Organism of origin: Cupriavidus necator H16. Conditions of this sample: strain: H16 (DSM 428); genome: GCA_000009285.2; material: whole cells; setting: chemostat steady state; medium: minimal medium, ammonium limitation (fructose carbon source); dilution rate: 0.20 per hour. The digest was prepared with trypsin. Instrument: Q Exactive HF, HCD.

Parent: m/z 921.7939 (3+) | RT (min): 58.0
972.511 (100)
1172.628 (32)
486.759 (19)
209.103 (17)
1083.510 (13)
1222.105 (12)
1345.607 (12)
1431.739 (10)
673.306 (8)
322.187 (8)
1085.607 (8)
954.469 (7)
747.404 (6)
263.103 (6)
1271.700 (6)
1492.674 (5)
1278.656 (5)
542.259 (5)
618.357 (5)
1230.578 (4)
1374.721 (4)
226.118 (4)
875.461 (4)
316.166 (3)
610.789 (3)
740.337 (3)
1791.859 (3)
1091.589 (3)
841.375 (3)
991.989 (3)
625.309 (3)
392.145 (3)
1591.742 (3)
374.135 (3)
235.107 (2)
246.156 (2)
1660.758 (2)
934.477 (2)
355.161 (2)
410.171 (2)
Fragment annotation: 246.156 [y2], 618.357 [y6], 747.404 [y7], 875.461 [y8], 972.511 [y9], 486.759 [y9++], 1172.628 [y11], 1271.700 [y12], 625.309 [b6], 740.337 [b7], 954.469 [b9], 1083.510 [b10], 542.259 [b10++], 1230.578 [b11], 1345.607 [b12], 673.306 [b12++], 1492.674 [b13], 1591.742 [b14], 1791.859 [b16], 1660.758 [b15-H2O], 226.118 [int PQ], 235.107 [int YA], 263.103 [int FD], 355.161 [int PQE], 374.135 [int EFD-H2O], 392.145 [int EFD], 410.171 [int FDF]
Rank 1: GPVHYADTLEFDFVSLPQETSLAAR (prob. 99%)
Chemical formula: C125H187N31O40
Calculated monoisotopic mass: 2762.3552 Da
Precursor error: +1.7 ppm
Intensity explained: 76%
Cleavages seen: 13 of 24
From protein: LysR family transcriptional regulator (H16_A2387, Q0K939)
Protein positions: 184-208
Species: Cupriavidus necator
Observed mass: 2762.360 Da